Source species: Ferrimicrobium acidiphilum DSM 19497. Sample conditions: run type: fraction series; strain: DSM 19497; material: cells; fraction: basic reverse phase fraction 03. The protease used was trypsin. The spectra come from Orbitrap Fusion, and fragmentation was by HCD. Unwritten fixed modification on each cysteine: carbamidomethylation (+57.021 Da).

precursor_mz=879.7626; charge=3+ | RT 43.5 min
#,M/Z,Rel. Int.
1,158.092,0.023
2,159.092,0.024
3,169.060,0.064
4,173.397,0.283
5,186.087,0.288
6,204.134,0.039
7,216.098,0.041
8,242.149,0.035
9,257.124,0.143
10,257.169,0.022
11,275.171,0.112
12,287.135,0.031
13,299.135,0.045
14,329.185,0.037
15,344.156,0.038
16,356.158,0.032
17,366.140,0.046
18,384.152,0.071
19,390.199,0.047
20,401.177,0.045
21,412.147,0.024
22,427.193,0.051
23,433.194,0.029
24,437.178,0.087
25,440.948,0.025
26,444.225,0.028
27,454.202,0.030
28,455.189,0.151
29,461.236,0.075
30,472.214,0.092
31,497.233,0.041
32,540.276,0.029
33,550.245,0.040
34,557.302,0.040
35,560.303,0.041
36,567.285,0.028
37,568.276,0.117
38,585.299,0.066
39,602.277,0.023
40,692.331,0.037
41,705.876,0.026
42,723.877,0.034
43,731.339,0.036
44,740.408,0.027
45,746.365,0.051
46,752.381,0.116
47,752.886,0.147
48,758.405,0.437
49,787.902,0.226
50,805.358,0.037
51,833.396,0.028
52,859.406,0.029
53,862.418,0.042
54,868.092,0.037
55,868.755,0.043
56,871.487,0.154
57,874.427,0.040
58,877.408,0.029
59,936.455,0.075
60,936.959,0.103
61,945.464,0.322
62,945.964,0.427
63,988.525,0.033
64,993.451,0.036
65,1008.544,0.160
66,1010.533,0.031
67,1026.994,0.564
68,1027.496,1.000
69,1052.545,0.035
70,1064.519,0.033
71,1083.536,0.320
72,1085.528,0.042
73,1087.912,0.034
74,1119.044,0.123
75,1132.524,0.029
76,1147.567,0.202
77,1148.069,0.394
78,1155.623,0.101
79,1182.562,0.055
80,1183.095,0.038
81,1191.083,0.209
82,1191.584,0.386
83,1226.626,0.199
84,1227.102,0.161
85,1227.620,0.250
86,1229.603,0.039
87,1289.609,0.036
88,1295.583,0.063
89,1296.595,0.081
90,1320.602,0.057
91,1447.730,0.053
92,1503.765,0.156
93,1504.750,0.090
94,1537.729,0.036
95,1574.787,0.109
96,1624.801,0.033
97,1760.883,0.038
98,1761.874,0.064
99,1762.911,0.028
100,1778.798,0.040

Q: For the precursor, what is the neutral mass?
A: 2636.266 Da. Working: subtract the proton mass 1.00728 from the m/z, then multiply by 3.

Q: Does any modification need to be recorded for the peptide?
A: No modification to report.

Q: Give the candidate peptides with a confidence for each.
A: ANASGALYEWAGGYAFHLPTVADAGK
Assignment confidence: 99%
Runners-up: none close

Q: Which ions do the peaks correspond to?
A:
158.092  a2
159.092  immonium W
169.060  b2-NH3
186.087  b2
204.134  y2
216.098  int. ASG
242.149  int. GAL
257.124  b3
275.171  y3
287.135  int. ASGA
344.156  b4
384.152  b5-NH3
390.199  y4
401.177  b5
454.202  b6-H2O
455.189  b6-NH3
461.236  y5
472.214  b6
557.302  a7
560.303  y6
567.285  b7-H2O
568.276  b7-NH3
585.299  b7
723.877  y14²⁺
731.339  b8-NH3
752.381  y15²⁺
752.886  y15²⁺ isotope
758.405  y8
787.902  y16²⁺
871.487  y9
877.408  b9
936.455  y18-H2O²⁺
936.959  y18-H2O²⁺ isotope
945.464  y18²⁺
945.964  y18²⁺ isotope
1008.544  y10
1026.994  y19²⁺
1027.496  y19²⁺ isotope
1083.536  y20²⁺
1119.044  y21²⁺
1147.567  y22²⁺
1148.069  y22²⁺ isotope
1155.623  y11
1182.562  y23-NH3²⁺
1191.083  y23²⁺
1191.584  y23²⁺ isotope
1503.765  y15
1574.787  y16
1760.883  y17
1761.874  y17 isotope

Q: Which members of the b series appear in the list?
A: b2, b3, b4, b5, b6, b7 and b9.

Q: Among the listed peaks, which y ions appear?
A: y2, y3, y4, y5, y6, y8, y9, y10, y11, y14, y15, y16, y17, y18, y19, y20, y21, y22 and y23.

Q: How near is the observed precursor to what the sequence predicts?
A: Calc. m/z 879.7626, error 0.0 ppm.